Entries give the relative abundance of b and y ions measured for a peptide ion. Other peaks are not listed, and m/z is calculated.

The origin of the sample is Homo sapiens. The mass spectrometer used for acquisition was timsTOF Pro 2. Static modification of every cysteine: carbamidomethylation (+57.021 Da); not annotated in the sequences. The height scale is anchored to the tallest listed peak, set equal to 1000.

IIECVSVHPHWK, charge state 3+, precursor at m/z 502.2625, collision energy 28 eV
333.192 = 647 [y2]
470.251 = 632 [y3]
495.269 = 1000 [y8^2+]
567.304 = 490 [y4]
575.285 = 398 [y9^2+]
639.806 = 908 [y10^2+]
679.837 = 437 [b11^2+]
702.349 = 356 [b6]
704.363 = 211 [y5]
803.431 = 253 [y6]
890.463 = 513 [y7]
989.532 = 176 [y8]
1278.605 = 318 [y10]

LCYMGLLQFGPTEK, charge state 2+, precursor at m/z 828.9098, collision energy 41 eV
274.122 = 754 [b2]
276.155 = 387 [y2]
437.185 = 312 [b3]
474.256 = 484 [y4]
531.277 = 1000 [y5]
568.226 = 170 [b4]
625.247 = 377 [b5]
678.346 = 384 [y6]
738.331 = 422 [b6]
806.404 = 395 [y7]
851.415 = 291 [b7]
919.488 = 294 [y8]
1032.572 = 256 [y9]
1089.594 = 312 [y10]
1220.634 = 190 [y11]
1280.617 = 163 [b11]
1383.698 = 228 [y12]

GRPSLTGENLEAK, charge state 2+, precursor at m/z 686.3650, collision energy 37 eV
511.299 = 516 [b5]
798.410 = 394 [b8]
861.431 = 652 [y8]
912.453 = 606 [b9]
1025.537 = 297 [b10]
1154.580 = 749 [b11]
1158.600 = 1000 [y11]

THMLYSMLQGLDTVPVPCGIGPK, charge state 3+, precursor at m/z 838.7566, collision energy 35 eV
301.187 = 597 [y3]
364.692 = 672 [y7^2+]
471.293 = 436 [y5]
581.773 = 543 [b10^2+]
638.315 = 807 [b11^2+]
646.302 = 430 [b5]
728.376 = 425 [y7]
733.334 = 355 [b6]
746.352 = 1000 [b13^2+]
795.886 = 683 [b14^2+]
827.444 = 441 [y8]
844.413 = 618 [b15^2+]
864.374 = 511 [b7]
924.497 = 414 [y9]
977.458 = 484 [b8]
1023.566 = 172 [y10]
1073.058 = 634 [y20^2+]
1105.517 = 280 [b9]
1124.613 = 511 [y11]
1162.538 = 564 [b10]

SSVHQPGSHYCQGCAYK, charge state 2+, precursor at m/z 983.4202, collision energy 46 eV
411.199 = 1000 [b4]
539.257 = 887 [b5]
636.310 = 514 [b6]
693.331 = 368 [b7]
726.324 = 384 [y6]
780.363 = 373 [b8]
886.355 = 427 [y7]
1080.486 = 281 [b10]
1240.516 = 562 [b11]
1368.575 = 389 [b12]
1427.583 = 238 [y12]
1555.642 = 319 [y13]

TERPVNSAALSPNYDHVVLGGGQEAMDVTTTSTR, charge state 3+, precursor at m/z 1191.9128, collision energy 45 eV
387.199 = 578 [b3]
464.246 = 211 [y4]
565.294 = 565 [y5]
666.342 = 975 [y6]
697.363 = 385 [b6]
765.410 = 447 [y7]
784.395 = 609 [b7]
855.432 = 453 [b8]
876.919 = 509 [b16^2+]
880.437 = 298 [y8]
926.453 = 820 [b17^2+]
926.469 = 683 [b9]
975.987 = 397 [b18^2+]
979.984 = 311 [y19^2+]
1011.478 = 248 [y9]
1032.529 = 609 [b19^2+]
1039.553 = 428 [b10]
1061.040 = 534 [b20^2+]
1082.515 = 410 [y10]
1118.061 = 447 [b22^2+]
1119.029 = 56 [y21^2+]
1126.585 = 242 [b11]
1176.050 = 441 [y22^2+]
1182.091 = 895 [b23^2+]
1211.557 = 280 [y11]
1224.577 = 1000 [y23^2+]
1282.130 = 497 [b25^2+]
1347.651 = 503 [b26^2+]
1454.698 = 621 [b28^2+]
1510.680 = 205 [y15]
1615.771 = 242 [b15]
1623.764 = 298 [y16]